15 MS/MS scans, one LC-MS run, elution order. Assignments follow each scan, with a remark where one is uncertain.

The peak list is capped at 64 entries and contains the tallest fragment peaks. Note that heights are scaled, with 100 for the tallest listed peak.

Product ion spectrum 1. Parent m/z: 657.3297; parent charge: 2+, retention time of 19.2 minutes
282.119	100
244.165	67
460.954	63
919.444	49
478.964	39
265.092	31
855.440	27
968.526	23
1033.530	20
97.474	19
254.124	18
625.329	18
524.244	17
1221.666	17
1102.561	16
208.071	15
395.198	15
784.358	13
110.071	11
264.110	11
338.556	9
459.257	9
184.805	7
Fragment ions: 244.17 (y2); 459.26 (y4); 919.44 (y8); 282.12 (b2); 395.20 (b3); 524.24 (b4); 784.36 (b6); 264.11 (b2-H2O); 254.12 (a2); 625.33 (precursor-CH4SO++); 110.07 (imm(H))
First choice: SH(cam)IEM(ox)LASQPK
Probability correct: 45%
Other candidates: (cam)-SHIEM(ox)LASQPK, 30%
Too few site-determining ions to place the modification firmly.

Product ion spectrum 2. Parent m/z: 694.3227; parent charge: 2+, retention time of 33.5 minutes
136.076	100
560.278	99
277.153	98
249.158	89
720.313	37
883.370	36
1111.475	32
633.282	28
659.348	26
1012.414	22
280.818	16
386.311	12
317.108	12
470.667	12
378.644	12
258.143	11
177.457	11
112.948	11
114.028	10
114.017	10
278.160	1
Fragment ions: 633.28 (y5); 720.31 (y6); 883.37 (y7); 1012.41 (y8); 1111.48 (y9); 277.15 (b2); 258.14 (y2-NH3); 249.16 (a2); 317.11 (internal-SNN(deam)); 136.08 (imm(Y))
First choice: YLVEYSNN(deam)EQK
Probability correct: 35%
Other candidates: YLVEYSN(deam)NEQK, 30%; YLVEYSNNEQ(deam)K, 30%
Too few site-determining ions to place the modification firmly.

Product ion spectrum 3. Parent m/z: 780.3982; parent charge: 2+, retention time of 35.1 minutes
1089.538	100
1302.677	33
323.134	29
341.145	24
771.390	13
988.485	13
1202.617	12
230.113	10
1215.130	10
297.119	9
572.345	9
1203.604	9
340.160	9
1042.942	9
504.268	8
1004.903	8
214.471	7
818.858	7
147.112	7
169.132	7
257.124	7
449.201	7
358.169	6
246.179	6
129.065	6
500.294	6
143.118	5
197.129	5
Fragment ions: 147.11 (y1); 246.18 (y2); 504.27 (y4); 988.49 (y8); 1089.54 (y9); 1202.62 (y10); 230.11 (b2); 358.17 (b3); 340.16 (b3-H2O); 341.15 (b3-NH3); 771.39 (precursor-H2O++)
First choice: QTQLTQDQIQ(deam)EVK
Probability correct: 65%
Other candidates: QTQLTQ(deam)DQIQEVK, 20%; QTQLTQDQ(deam)IQEVK, 10%
Too few site-determining ions to place the modification firmly.
Source protein: PiggyBac transposable element-derived protein domain-containing protein (GSPATT00012475001, A0D1N4)
Taxon: Paramecium tetraurelia

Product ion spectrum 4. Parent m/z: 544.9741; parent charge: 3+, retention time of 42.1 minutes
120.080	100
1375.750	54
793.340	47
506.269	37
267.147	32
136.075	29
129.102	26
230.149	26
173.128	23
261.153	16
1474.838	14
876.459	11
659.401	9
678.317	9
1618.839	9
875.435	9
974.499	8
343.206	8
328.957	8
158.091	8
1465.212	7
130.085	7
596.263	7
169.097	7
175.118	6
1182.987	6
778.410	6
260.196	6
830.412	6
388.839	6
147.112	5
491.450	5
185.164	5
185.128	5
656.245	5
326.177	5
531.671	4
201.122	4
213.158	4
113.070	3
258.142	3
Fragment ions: -
First choice: no reliable match

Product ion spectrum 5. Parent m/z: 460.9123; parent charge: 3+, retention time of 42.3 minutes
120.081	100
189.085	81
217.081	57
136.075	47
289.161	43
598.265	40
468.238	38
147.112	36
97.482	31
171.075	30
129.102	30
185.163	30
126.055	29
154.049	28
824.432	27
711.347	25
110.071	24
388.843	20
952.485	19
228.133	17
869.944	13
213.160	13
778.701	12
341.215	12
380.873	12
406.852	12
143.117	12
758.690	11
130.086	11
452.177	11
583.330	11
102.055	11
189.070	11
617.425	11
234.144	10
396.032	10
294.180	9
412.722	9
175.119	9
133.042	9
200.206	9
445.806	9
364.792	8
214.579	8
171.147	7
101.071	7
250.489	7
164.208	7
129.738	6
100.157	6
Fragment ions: 175.12 (y1); 289.16 (y2); 598.27 (y4); 711.35 (y5); 824.43 (y6); 412.72 (y6++); 952.49 (y7); 217.08 (b2); 468.24 (y7-NH3++); 189.09 (a2); 341.22 (internal-LVQ); 101.07 (imm(Q)); 102.06 (imm(E)); 110.07 (imm(H))
First choice: SELVQLLH(cam)DNR
Probability correct: 45%
Other candidates: SELVQLLHD(cam)NR, 30%
Too few site-determining ions to place the modification firmly.

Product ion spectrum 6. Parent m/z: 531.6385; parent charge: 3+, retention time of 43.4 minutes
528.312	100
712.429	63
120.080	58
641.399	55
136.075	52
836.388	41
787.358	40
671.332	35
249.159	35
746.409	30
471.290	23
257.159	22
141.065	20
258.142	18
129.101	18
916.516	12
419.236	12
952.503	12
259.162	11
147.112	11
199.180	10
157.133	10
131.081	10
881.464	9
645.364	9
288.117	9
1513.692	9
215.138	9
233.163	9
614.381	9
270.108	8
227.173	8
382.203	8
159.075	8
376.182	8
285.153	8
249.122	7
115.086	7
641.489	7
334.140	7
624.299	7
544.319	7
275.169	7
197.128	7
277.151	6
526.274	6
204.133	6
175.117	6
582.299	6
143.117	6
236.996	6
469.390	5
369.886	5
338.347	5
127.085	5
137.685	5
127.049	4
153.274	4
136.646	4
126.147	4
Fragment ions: 147.11 (y1); 275.17 (y2); 471.29 (y4); 528.31 (y5); 641.40 (y6); 712.43 (y7); 285.15 (b2); 671.33 (b5); 881.46 (b7); 952.50 (b8); 129.10 (y1-H2O); 258.14 (y2-NH3); 376.18 (b6-NH3++); 257.16 (a2); 382.20 (internal-GPVQ)
First choice: (cam)-NLKEEPLAIGPVQK
Probability correct: 30%
Other candidates: NLKEE(cam)PLAIGPVQK, 15%; NLKE(cam)EPLAIGPVQK, 15%
Too few site-determining ions to place the modification firmly.

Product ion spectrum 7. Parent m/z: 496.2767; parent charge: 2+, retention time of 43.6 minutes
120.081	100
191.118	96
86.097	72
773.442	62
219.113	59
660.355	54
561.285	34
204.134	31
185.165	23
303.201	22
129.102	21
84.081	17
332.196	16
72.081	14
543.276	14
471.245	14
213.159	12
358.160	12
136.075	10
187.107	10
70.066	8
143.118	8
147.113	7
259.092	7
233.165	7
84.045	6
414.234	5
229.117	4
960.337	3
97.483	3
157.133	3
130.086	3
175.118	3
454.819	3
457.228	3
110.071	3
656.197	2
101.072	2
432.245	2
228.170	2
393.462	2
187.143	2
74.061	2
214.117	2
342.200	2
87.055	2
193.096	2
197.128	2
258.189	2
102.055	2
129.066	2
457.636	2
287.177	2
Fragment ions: 147.11 (y1); 432.25 (y3); 561.29 (y4); 660.36 (y5); 773.44 (y6); 219.11 (b2); 332.20 (b3); 129.10 (y1-H2O); 130.09 (y1-NH3); 228.17 (y2-H2O); 414.23 (y3-H2O); 543.28 (y4-H2O); 191.12 (a2); 185.17 (internal-LV-CO); 213.16 (internal-LV); 229.12 (internal-VE); 342.20 (internal-LVE); 72.08 (imm(V)); 84.05 (imm(E-H2O)); 84.08 (imm(K-NH3)); 86.10 (imm(L/I)); 102.06 (imm(E)); 120.08 (imm(F))
First choice: AFLVEE(cam)VK
Probability correct: 60%

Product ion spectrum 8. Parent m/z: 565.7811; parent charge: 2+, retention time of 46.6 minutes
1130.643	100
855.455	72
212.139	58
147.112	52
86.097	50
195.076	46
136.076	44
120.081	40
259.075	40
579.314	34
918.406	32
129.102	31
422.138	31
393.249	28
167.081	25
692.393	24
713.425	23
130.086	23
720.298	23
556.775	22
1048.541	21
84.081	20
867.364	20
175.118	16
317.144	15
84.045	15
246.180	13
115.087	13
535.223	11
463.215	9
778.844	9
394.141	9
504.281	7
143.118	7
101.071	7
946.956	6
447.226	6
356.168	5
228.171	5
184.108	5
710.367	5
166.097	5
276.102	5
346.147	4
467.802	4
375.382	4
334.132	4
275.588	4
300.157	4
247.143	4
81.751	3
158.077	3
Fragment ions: 147.11 (y1); 246.18 (y2); 393.25 (y3); 579.31 (y4); 692.39 (y5); 855.46 (y6); 276.10 (b2); 129.10 (y1-H2O); 130.09 (y1-NH3); 228.17 (y2-H2O); 259.08 (b2-NH3); 422.14 (b3-NH3); 535.22 (b4-NH3); 720.30 (b5-H2O); 867.36 (b6-H2O); 101.07 (a1); 556.78 (precursor-H2O++); 247.14 (internal-FV); 300.16 (internal-LE(cam)); 463.22 (internal-YLE(cam)); 84.05 (imm(Q-NH3)); 84.08 (imm(K-NH3)); 86.10 (imm(L/I)); 120.08 (imm(F)); 136.08 (imm(Y))
First choice: QM(ox)YLE(cam)FVK
Probability correct: 90%
PTMs: oxidation on M2 and carbamidomethylation on E5
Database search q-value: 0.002
Source protein: PiggyBac transposable element-derived protein domain-containing protein (GSPATT00012475001, A0D1N4)
Taxon: Paramecium tetraurelia

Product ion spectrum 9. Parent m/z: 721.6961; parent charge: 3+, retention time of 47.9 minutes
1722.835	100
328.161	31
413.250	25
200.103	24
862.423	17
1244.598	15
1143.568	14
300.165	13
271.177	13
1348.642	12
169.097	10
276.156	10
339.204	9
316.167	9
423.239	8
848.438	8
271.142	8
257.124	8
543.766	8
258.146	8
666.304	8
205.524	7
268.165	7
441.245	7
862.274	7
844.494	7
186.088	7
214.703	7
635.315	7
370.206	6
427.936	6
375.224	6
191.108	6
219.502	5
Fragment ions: 276.16 (y2); 375.22 (y3); 848.44 (y8); 1143.57 (y10); 1722.84 (y15); 200.10 (b3); 271.14 (b4); 328.16 (b5); 441.25 (b6); 258.15 (y2-H2O); 423.24 (b6-H2O); 300.17 (a5); 413.25 (a6); 169.10 (internal-PA); 186.09 (internal-GAG); 257.12 (internal-AGAG); 268.17 (internal-GIP); 316.17 (internal-PAF); 339.20 (internal-AGIP)
First choice: AAGAGIPAFYTH(cam)TGTDTVVEK
Probability correct: 30%
Other candidates: AAGAGIPAFYTHTGTD(cam)TVVEK, 5%
Too few site-determining ions to place the modification firmly.

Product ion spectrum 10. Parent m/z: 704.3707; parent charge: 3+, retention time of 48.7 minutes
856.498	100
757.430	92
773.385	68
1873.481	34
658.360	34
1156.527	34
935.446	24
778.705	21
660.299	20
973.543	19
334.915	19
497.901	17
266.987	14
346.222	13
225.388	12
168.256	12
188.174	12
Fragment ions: 658.36 (y5); 757.43 (y6); 856.50 (y7); 660.30 (b5); 773.39 (b6); 1156.53 (b10)
First choice: NRPYELPDGNVVVIQNQR
Probability correct: 90%
PTMs: none

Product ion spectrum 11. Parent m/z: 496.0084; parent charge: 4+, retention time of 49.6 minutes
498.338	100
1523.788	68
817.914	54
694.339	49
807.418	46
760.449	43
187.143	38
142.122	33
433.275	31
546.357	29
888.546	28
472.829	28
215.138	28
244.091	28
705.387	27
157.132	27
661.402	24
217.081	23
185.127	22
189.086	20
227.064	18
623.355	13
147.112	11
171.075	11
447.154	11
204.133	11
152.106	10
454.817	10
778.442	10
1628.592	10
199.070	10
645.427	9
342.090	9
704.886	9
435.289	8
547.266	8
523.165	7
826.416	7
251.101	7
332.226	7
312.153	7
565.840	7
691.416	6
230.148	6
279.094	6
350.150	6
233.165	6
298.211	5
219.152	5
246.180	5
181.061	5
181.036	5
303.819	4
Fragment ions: 147.11 (y1); 332.23 (y2); 433.28 (y3); 546.36 (y4); 645.43 (y5); 760.45 (y6); 888.55 (y7); 565.84 (y9++); 623.36 (y10++); 704.89 (y11++); 1523.79 (y12); 826.42 (y13++); 215.14 (b2); 817.91 (y13-NH3++); 312.15 (b3-H2O); 187.14 (a2); 523.17 (internal-DYDE)
First choice: LTDQDYDEIKDVLTK(cam)K
Probability correct: 65%
Other candidates: LTDQDYDEIKDVLTKK(cam), 10%
Too few site-determining ions to place the modification firmly.

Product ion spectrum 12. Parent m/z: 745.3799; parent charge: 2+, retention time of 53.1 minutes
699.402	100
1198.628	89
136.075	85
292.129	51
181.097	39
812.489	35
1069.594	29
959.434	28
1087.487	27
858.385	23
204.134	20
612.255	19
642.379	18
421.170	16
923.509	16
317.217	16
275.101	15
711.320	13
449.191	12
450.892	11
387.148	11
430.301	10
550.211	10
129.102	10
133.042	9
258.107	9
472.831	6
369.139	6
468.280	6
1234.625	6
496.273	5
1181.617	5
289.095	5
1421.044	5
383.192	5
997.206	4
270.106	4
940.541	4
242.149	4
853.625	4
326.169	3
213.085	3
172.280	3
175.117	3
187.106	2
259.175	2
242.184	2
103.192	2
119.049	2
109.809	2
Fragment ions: -
First choice: no confident match

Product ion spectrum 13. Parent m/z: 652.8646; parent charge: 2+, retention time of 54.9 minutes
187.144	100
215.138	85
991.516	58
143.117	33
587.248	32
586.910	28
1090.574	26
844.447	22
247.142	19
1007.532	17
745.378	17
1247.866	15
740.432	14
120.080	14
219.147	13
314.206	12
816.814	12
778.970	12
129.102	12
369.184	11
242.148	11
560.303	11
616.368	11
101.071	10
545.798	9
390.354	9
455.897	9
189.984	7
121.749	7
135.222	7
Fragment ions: 745.38 (y6); 844.45 (y7); 991.52 (y8); 1090.57 (y9); 545.80 (y9++); 215.14 (b2); 314.21 (b3); 129.10 (y1-H2O); 187.14 (a2); 219.15 (internal-VF-CO); 242.15 (internal-QL); 247.14 (internal-VF); 101.07 (imm(Q)); 120.08 (imm(F))
First choice: TIVFVD(cam)ANQLK
Probability correct: 35%

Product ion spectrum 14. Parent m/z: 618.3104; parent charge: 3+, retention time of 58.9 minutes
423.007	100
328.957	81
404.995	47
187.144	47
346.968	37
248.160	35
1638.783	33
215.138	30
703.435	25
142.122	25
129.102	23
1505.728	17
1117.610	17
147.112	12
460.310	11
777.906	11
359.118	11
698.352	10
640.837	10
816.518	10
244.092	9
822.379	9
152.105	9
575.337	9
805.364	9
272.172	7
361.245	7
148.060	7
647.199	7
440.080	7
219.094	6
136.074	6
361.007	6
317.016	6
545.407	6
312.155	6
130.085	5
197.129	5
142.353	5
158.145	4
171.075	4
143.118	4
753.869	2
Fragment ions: 147.11 (y1); 248.16 (y2); 361.25 (y3); 460.31 (y4); 575.34 (y5); 703.44 (y6); 816.52 (y7); 1117.61 (y9); 640.84 (y10++); 698.35 (y11++); 1638.78 (y13); 215.14 (b2); 129.10 (y1-H2O); 130.09 (y1-NH3); 1505.73 (y12-H2O); 753.87 (y12-NH3++); 197.13 (b2-H2O); 312.16 (b3-H2O); 187.14 (a2); 244.09 (internal-DQ); 359.12 (internal-DQD); 136.07 (imm(Y))
First choice: LTDQDYD(cam)EIKDVLTK
Probability correct: 40%
Other candidates: LTDQDYDE(cam)IKDVLTK, 35%
Too few site-determining ions to place the modification firmly.

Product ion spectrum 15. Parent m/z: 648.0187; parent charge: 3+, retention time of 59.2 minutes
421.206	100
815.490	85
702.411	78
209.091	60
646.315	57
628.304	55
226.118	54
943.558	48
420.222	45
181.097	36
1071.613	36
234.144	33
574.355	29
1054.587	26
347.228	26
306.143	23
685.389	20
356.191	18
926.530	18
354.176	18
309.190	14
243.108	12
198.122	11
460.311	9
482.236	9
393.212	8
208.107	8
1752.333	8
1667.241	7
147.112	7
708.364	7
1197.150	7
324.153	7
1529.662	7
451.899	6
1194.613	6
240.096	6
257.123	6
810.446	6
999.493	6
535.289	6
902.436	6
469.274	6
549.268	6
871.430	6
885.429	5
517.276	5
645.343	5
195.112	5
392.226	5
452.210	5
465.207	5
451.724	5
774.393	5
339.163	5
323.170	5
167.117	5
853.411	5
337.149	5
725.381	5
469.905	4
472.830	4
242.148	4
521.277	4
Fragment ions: 147.11 (y1); 234.14 (y2); 347.23 (y3); 460.31 (y4); 574.36 (y5); 702.41 (y6); 815.49 (y7); 943.56 (y8); 1071.61 (y9); 810.45 (y14++); 226.12 (b2); 323.17 (b3); 420.22 (b4); 517.28 (b5); 646.32 (b6); 871.43 (b8); 999.49 (b9); 685.39 (y6-NH3); 926.53 (y8-NH3); 1054.59 (y9-NH3); 208.11 (b2-H2O); 209.09 (b2-NH3); 306.14 (b3-NH3); 628.30 (b6-H2O); 853.41 (b8-H2O); 198.12 (a2); 392.23 (a4); 167.12 (internal-PP-CO); 195.11 (internal-PP); 242.15 (internal-QI); 243.11 (internal-QN); 257.12 (internal-QQ); 324.15 (internal-PPQ(deam)); 354.18 (internal-PQQ); 356.19 (internal-IQN); 421.21 (internal-PPPQ(deam)); 452.21 (internal-PQ(deam)PQ); 469.27 (internal-IQNI); 482.24 (internal-PQQQ); 549.27 (internal-PPQ(deam)PQ)
First choice: QPPPPQ(deam)PQQQIQNILSK
Probability correct: 85%
Other candidates: QPPPPQPQ(deam)QQIQNILSK, 10%
Too few site-determining ions to place the modification firmly.
PTMs: deamidation on Q6
Source protein: PiggyBac transposable element-derived protein domain-containing protein (GSPATT00012475001, A0D1N4)
Taxon: Paramecium tetraurelia

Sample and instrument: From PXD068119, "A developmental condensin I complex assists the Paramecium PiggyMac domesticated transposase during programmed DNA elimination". The sample was obtained from Paramecium tetraurelia. The study asks how the Paramecium PiggyMac (Pgm) domesticated transposase and its PgmL partners are targeted during programmed DNA elimination. Proximity labelling proteomes of Pgm and PgmL4a revealed condensin I subunits, and immunoprecipitations of a developmental condensin tested its physical links to the cleavage machinery. The enzyme used for digestion was trypsin. Recorded on timsTOF Pro 2.